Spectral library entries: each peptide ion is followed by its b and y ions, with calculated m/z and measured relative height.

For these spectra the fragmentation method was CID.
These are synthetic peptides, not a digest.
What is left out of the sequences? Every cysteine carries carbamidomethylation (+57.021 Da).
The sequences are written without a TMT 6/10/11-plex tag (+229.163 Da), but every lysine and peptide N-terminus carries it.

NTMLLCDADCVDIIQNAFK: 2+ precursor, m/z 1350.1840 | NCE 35
	376.276;3% y1+
	445.261;10% b2+
	523.344;17% y2+
	576.301;34% b3+
	594.381;14% y3+
	689.385;50% b4+
	708.424;23% y4+
	802.469;44% b5+
	836.483;28% y5+
	949.567;47% y6+
	962.500;15% b6+
	1062.651;65% y7+
	1077.527;100% b7+
	1148.564;18% b8+
	1177.678;37% y8+
	1178.581;23% y18++
	1263.591;78% b9+
	1276.746;10% y9+
	1423.622;13% b10+
	1436.777;61% y10+
	1522.690;14% b11+
	1551.804;17% y11+
	1622.841;60% y12+
	1637.717;50% b12+
	1737.868;13% y13+
	1750.801;26% b13+
	1863.885;19% b14+
	1897.899;17% y14+
	1991.944;7% b15+

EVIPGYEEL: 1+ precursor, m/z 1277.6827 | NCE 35
	359.213;6% b1+
	458.281;38% b2+
	553.250;1% y4+
	571.365;100% b3+
	668.418;3% b4+
	707.325;44% y6+
	725.440;6% b5+
	820.409;10% y7+
	888.503;19% b6+
	1017.545;28% b7+
	1146.588;35% b8+

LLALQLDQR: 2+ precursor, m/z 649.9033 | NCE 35
	303.178;71% y2+
	343.254;11% b1+
	418.204;1% y3+
	456.338;9% b2+
	527.375;10% b3+
	531.289;1% y4+
	640.460;9% b4+
	659.347;2% y5+
	768.518;9% b5+
	772.431;4% y6+
	843.468;8% y7+
	881.602;6% b6+
	956.552;13% y8+
	996.629;100% b7+
	1124.688;3% b8+

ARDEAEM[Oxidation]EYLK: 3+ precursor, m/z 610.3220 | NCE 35
	286.671;3% b3++
	351.193;1% b4++
	376.276;4% y1+
	489.360;5% y2+
	589.271;100% b8++
	652.423;4% y3+
	670.803;2% b9++
	781.466;2% y4+

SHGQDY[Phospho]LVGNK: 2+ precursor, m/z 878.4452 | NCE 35
	317.202;11% b1+
	376.276;46% y1+
	377.688;8% b5++
	454.261;24% b2+
	490.319;12% y2+
	499.203;2% b6++
	501.765;2% y6++
	511.283;8% b3+
	547.340;68% y3+
	559.278;3% y7++
	605.279;4% b8++
	623.308;3% y8++
	633.789;2% b9++
	639.341;18% b4+
	646.409;27% y4+
	651.818;9% y9++
	690.811;5% b10++
	720.348;22% y10++
	754.368;100% b5+
	759.493;19% y5+
	997.398;9% b6+
	1002.522;87% y6+
	1110.482;17% b7+
	1117.549;14% y7+
	1209.550;46% b8+
	1245.608;1% y8+
	1266.572;11% b9+
	1302.629;40% y9+
	1380.615;17% b10+
	1439.688;14% y10+